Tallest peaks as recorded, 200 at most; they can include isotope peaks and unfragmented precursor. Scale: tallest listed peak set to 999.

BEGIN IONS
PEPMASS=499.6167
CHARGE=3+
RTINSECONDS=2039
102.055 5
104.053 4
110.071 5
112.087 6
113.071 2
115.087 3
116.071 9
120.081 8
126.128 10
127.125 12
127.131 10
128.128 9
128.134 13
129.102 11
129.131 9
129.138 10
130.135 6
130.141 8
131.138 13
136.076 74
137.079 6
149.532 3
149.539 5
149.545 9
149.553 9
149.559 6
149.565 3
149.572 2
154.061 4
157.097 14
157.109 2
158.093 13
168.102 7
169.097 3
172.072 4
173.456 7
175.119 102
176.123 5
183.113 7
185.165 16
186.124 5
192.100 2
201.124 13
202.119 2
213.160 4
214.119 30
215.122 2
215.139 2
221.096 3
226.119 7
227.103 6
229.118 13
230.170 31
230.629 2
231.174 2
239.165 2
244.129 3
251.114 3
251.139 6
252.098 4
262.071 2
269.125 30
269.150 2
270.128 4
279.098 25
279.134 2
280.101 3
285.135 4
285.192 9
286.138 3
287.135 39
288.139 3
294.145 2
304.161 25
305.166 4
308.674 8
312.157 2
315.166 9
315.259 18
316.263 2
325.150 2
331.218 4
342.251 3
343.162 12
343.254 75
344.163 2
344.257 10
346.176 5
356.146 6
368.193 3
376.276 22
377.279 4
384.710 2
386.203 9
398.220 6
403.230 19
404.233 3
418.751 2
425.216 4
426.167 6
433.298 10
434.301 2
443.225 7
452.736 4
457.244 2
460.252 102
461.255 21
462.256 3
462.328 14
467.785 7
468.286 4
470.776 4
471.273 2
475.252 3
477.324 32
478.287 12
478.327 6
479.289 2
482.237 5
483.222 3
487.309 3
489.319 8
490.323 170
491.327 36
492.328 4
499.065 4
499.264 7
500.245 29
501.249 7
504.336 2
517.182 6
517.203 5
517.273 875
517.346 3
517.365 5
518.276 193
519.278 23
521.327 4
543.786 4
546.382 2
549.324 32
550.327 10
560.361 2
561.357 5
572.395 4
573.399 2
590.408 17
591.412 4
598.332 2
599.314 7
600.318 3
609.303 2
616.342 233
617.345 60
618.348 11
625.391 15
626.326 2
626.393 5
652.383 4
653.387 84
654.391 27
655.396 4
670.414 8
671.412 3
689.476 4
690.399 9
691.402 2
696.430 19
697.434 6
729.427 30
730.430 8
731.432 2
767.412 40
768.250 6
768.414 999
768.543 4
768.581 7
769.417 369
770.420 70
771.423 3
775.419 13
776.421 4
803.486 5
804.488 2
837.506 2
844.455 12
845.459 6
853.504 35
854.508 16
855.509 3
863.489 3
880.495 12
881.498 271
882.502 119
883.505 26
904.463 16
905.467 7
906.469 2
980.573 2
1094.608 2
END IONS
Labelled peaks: 768.414 (b4) | 517.273 (y5) | 769.417 (b4+i) | 881.498 (b5) | 616.342 (y6) | 518.276 (y5+i) | 490.323 (b2) | 882.502 (b5+i) | 175.119 (y1) | 460.252 (y4) | 653.387 (b3) | 343.254 (b1) | 136.076 (immonium Y) | 770.420 (b4+2i) | 617.345 (y6+i) | 287.135 (y2-17) | 491.327 (b2+i) | 853.504 (a5) | 230.170 (cleaved tag) | 729.427 (y7) | 214.119 (VGG internal) | 654.391 (b3+i) | 883.505 (b5+2i) | 304.161 (y2) | 279.098 (YD internal) | 519.278 (y5+2i) | 461.255 (y4+i) | 403.230 (y3) | 315.259 (a1) | 185.165 (LV-28 internal) | 854.508 (a5+i) | 625.391 (a3) | 462.328 (a2) | 157.097 (VG internal) | 201.124 (DL-28 internal) | 128.134 (tag reporter) | 229.118 (DL internal) | 158.093 (y1-17) | 131.138 (tag reporter) | 127.125 (tag reporter) | 343.162 (GGVE internal) | 844.455 (y8) | 129.102 (VG-28 internal) | 618.348 (y6+2i) | 127.131 (tag reporter) | 126.128 (tag reporter) | 344.257 (b1+i) | 129.138 (tag reporter) | 386.203 (y3-17) | 129.131 (tag reporter) | 128.128 (tag reporter) | 730.430 (y7+i) | 120.081 (immonium F) | 308.674 (y6^2) | 130.141 (tag reporter) | 599.314 (y6-17) | 443.225 (y4-17) | 112.087 (immonium R-17) | 130.135 (tag reporter) | 426.167 (FYD internal) | 845.459 (y8+i) | 137.079 (immonium Y+i) | 102.055 (immonium E) | 626.393 (a3+i) | 176.123 (y1+i) | 213.160 (LV internal) | 305.166 (y2+i) | 655.396 (b3+2i) | 492.328 (b2+2i) | 288.139 (y2-17+i) | 404.233 (y3+i) | 462.256 (y4+2i) | 863.489 (b5-18) | 855.509 (a5+2i) | 280.101 (YD internal+i) | 771.423 (b4+3i) | 286.138 (GVE internal) | 600.318 (y6-17+i) | 157.109 (y1-18) | 344.163 (GGVE internal+i) | 980.573 (b6) | 215.122 (VGG internal+i) | 202.119 (y3^2) | 731.432 (y7+2i) | 316.263 (a1+i) | 598.332 (y6-18) | 230.629 (y4^2) | 231.174 (cleaved tag+i) | 1094.608 (b8)
Candidate peptides:
1. [+229.1629]-LFYDLVGGVER: 99%
Chemical formula: C67[13C]4H110N15[15N]O19
Mass error: +3.0 ppm
Cleavages seen: 10 of 10
Source protein: Calaxin (CLXN, Q9HAE3)
Species: Homo sapiens
Neutral mass: 1495.828 Da
Residues the ladder does not order: none

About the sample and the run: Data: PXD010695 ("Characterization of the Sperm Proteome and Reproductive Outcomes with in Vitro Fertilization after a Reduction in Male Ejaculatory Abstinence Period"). Species of origin: Homo sapiens. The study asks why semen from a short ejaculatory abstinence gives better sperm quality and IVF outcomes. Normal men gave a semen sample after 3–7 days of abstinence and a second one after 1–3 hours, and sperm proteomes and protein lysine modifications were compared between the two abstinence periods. Experimental condition: material: sperm from semen; clinical group: normal. Cleavage enzyme: trypsin. MS2 spectra: HCD, acquired on Orbitrap Fusion.